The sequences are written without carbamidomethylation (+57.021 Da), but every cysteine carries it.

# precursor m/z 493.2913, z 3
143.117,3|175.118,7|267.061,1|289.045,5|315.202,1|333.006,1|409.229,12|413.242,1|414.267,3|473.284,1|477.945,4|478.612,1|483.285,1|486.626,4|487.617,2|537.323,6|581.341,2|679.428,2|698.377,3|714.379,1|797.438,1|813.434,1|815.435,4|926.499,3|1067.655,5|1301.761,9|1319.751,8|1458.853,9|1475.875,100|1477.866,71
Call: (+28.03)-KSAPSTGGVKKPHR, probability 30%; K(+28.03)SAPSTGGVKKPHR, probability 10%
The fragments leave the site open.
Measured neutral mass: 1476.852 Da
Fragment matches for the first candidate: [(175.118, "y1"), (315.202, "b3"), (409.229, "y3"), (487.617, "precursor-NH3+++"), (537.323, "y4"), (714.379, "b8"), (813.434, "b9")]

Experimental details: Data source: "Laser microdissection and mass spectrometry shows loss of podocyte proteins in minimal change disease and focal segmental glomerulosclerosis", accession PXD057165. The sample analysed here came from Homo sapiens. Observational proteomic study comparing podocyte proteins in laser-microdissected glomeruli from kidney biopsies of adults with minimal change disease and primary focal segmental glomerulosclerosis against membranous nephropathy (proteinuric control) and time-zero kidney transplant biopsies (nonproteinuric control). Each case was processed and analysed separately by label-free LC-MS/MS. The sample: material: kidney glomeruli (laser-microdissected, FFPE biopsy); clinical group: membranous nephropathy. Protein cleavage by trypsin. For these measurements the instrument was Q Exactive.